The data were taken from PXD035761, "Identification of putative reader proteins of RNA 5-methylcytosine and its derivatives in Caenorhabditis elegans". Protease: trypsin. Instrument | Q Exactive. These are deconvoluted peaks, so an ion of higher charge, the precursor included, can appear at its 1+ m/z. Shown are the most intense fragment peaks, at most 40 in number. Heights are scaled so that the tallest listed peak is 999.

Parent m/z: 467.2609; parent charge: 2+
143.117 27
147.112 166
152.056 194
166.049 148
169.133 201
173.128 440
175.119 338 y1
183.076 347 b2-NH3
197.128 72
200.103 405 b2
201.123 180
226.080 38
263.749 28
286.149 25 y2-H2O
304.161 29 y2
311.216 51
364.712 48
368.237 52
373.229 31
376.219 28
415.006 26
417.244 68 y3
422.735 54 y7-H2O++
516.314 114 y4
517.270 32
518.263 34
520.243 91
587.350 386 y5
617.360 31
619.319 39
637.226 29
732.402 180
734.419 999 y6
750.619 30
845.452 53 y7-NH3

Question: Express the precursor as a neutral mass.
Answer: First m/z − 1.00728, then × 2: 932.507 Da.

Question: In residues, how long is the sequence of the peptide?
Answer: Residues: 8.

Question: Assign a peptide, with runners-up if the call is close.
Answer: AQFAVIER
Certainty: 99%

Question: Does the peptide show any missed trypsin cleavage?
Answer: No.

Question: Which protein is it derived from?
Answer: Uncharacterized protein (CELE_F54D5.5, Q5FC73), residues 246 to 253.

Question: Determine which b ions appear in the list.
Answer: b2.